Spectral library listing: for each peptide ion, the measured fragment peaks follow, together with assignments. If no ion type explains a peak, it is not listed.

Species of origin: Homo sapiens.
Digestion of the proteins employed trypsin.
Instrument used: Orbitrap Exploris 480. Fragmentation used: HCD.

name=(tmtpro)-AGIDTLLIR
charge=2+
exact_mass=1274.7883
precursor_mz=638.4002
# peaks
[175.119,606] = y1
[271.176,118] = y2-NH3
[288.203,60] = y2
[305.214,161] = intact tag
[376.251,142] = b1
[433.273,71] = b2
[546.355,67] = b3
[615.418,999] = y5
[661.383,354] = b4
[744.419,107] = b5-H2O
[762.430,272] = b5
[857.504,60] = b6-H2O
[875.514,319] = b6
[900.550,155] = y8
[988.599,148] = b7
Estimated probability: 0.99

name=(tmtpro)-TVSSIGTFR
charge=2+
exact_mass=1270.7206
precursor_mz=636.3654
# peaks
[120.080,548] = imm. F
[158.092,256] = y1-NH3
[175.118,999] = y1
[305.160,270] = y2-NH3
[305.214,608] = intact tag
[322.186,166] = y2
[406.261,349] = b1
[463.229,143] = y4-NH3
[480.255,155] = y4
[505.330,154] = b2
[627.360,176] = prec-H2O++
[661.382,241] = b4-H2O
[679.393,515] = b4
[767.403,252] = y7
[792.478,230] = b5
[849.497,244] = b6
[866.471,297] = y8
[950.550,159] = b7
Estimated probability: 0.99

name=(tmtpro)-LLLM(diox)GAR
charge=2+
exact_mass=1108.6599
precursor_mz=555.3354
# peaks
[112.087,121] = imm. R-NH3
[158.092,432] = y1-NH3
[175.119,999] = y1
[286.151,193] = y3-NH3
[292.096,104] = int. M(diox)GA
[305.214,225] = intact tag
[390.303,140] = a1
[418.297,477] = b1
[449.181,231] = y4-NH3
[531.382,456] = b2
[562.264,144] = y5-NH3
[579.291,114] = y5
[644.465,340] = b3
[692.373,237] = y6
[807.497,184] = b4
[864.517,277] = b5
[935.554,117] = b6
Estimated probability: 0.90